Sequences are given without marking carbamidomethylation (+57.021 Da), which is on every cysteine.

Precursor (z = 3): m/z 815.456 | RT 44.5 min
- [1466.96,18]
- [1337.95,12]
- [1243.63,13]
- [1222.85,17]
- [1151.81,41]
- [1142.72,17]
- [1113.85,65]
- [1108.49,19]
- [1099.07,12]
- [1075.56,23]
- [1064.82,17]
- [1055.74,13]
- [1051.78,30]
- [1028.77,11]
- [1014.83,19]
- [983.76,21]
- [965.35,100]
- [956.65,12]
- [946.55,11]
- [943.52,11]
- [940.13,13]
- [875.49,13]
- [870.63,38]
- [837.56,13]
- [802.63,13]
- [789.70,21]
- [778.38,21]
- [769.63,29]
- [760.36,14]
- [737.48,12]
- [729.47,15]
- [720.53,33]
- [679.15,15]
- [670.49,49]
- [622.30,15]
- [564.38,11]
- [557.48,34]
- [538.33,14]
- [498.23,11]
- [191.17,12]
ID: AFPTVPVEHEDAPALTVLGVLLR
Conf.: very strong, 99%
PTMs: none | Matched intensity: 53% | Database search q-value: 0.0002 | Precursor neutral mass: 2443.346 Da
Interpreted peaks:
965.35 y18^2
1113.85 y21^2
670.49 y6
1151.81 y11
870.63 y8
557.48 y5
769.63 y7
983.76 y9
1014.83 y19^2
1466.96 y14
1222.85 y12
802.63 y15^2
1337.95 y13
191.17 a2

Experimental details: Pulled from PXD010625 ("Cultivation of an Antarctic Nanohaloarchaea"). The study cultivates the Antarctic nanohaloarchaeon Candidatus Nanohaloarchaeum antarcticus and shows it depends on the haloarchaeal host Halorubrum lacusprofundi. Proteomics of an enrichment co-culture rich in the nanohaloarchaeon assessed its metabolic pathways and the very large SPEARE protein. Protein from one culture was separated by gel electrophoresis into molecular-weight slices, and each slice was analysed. Recorded for this sample: run type: fraction series; organism: Candidatus Nanohaloarchaeum antarcticus with Halorubrum lacusprofundi (enrichment co-culture); material: cells (whole cell protein extract); extract: SDS-PAGE gel slice, in-gel trypsin digest; fraction: gel slice 52-95 kDa. enzyme=trypsin. The mass spectrometer was Orbitrap Fusion Lumos. Low-resolution MS/MS; allow 0.5 m/z on fragment masses.